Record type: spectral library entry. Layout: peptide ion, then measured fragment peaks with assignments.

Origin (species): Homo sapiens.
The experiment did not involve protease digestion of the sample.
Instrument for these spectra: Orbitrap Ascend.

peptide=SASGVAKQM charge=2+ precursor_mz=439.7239
131.08 → 999 = a2
720.37 → 653 = y7
477.25 → 498 = y4
129.10 → 397
200.14 → 348 = int. AK
571.32 → 290
159.08 → 258 = b2
406.21 → 250 = y3
260.11 → 213 = y2-H2O
426.25 → 205
633.34 → 197 = y6
315.17 → 188 = int. ASGV
1052.52 → 169
261.09 → 165 = y2-NH3
703.35 → 150 = y7-NH3
729.39 → 147 = b8
278.12 → 138 = y2
460.22 → 125 = y4-NH3
150.06 → 117 = y1
553.31 → 111
576.32 → 88 = y5
285.12 → 85 = b4-H2O
244.13 → 82 = int. SGV
328.20 → 77 = int. AKQ
197.13 → 73
455.23 → 73 = b6-H2O
526.26 → 71
351.51 → 70
443.26 → 68
173.09 → 67
865.44 → 66
1180.56 → 62
246.11 → 60 = b3
374.20 → 60 = a5
1034.49 → 60
711.38 → 59 = b8-H2O
402.20 → 59 = b5
133.03 → 56
417.73 → 56
351.68 → 54 = y7-H2O++
384.19 → 53 = b5-H2O
484.29 → 51
356.19 → 51 = b8-H2O++
136.08 → 48
523.26 → 48
510.24 → 46
228.10 → 46 = b3-H2O
216.13 → 43
360.69 → 43 = y7++
702.36 → 42 = y7-H2O
616.31 → 41 = y6-NH3
240.13 → 40
655.37 → 40
343.17 → 38
558.26 → 38
288.66 → 37 = y5++
110.07 → 37
387.20 → 37 = y8-H2O++
145.06 → 37 = int. SG
427.27 → 37 = int. VAKQ
199.11 → 36
421.83 → 36
351.18 → 35
421.17 → 34
430.72 → 32 = prec-H2O++
372.84 → 32
319.67 → 32
226.12 → 32 = int. SGV-H2O
222.09 → 31
791.41 → 30 = y8
466.28 → 30
201.09 → 30
745.28 → 30
212.10 → 29
198.12 → 29
431.73 → 28
310.19 → 28
326.18 → 28
213.09 → 28
195.11 → 27
638.34 → 27
155.08 → 26
287.17 → 26
299.21 → 25 = int. VAK
267.11 → 25
270.15 → 25
261.07 → 25
417.87 → 25
222.12 → 25
112.05 → 25
213.12 → 24
457.73 → 23
300.16 → 23
356.23 → 23 = int. GVAK
372.51 → 23
171.08 → 23
243.08 → 23
388.52 → 22
404.73 → 22
297.16 → 22
Conf.: confident

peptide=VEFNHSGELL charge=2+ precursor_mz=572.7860
900.39 → 999 = b8
1013.47 → 365 = b9
916.45 → 354 = y8
201.12 → 233 = a2
809.45 → 209
985.47 → 196 = a9
1039.62 → 191
812.45 → 172
229.12 → 160 = b2
785.36 → 144
132.10 → 136 = y1
245.19 → 135 = y2
908.52 → 127
1045.50 → 121 = y9
914.40 → 118
672.28 → 98
1143.67 → 92
883.36 → 91 = b8-NH3
872.39 → 83 = a8
801.32 → 82
348.69 → 82
120.08 → 81 = immonium F
771.34 → 70 = b7
129.10 → 69
627.29 → 65 = b5
696.37 → 52
882.38 → 52 = b8-H2O
655.34 → 51 = y6
1027.49 → 48 = y9-H2O
110.07 → 47 = immonium H
995.46 → 43 = b9-H2O
881.53 → 41
714.32 → 39 = b6
484.73 → 39
554.26 → 39
217.08 → 36
399.18 → 35 = int. FNH
249.12 → 35
189.09 → 35
450.70 → 34 = b8++
133.09 → 34
898.44 → 32 = y8-H2O
996.45 → 31 = b9-NH3
599.29 → 29 = a5
563.25 → 29
185.17 → 28
455.27 → 26
332.11 → 26
783.31 → 25
899.43 → 24 = y8-NH3
155.07 → 24
411.16 → 24 = int. HSGE
183.11 → 24
769.38 → 24 = y7
681.36 → 23
978.43 → 23
231.17 → 22
486.21 → 22 = int. FNHS
881.42 → 22
511.80 → 21
252.11 → 20 = int. NH
484.24 → 20
757.36 → 19
911.51 → 19
136.08 → 18
654.26 → 18
564.81 → 17
243.13 → 16 = int. EL
203.14 → 16
349.21 → 16
335.69 → 15
524.32 → 15
457.71 → 15
440.77 → 15
655.25 → 15
240.13 → 14
187.14 → 14
524.25 → 14
199.18 → 14
371.20 → 13
177.11 → 13
459.06 → 12
521.25 → 12
372.18 → 11
215.14 → 11 = int. EL-CO
396.72 → 11
227.18 → 11 = y2-H2O
171.08 → 11
335.19 → 11
201.11 → 11
111.04 → 11
392.74 → 11
377.68 → 11
212.10 → 11
392.15 → 10
245.08 → 10
184.07 → 10
Conf.: confident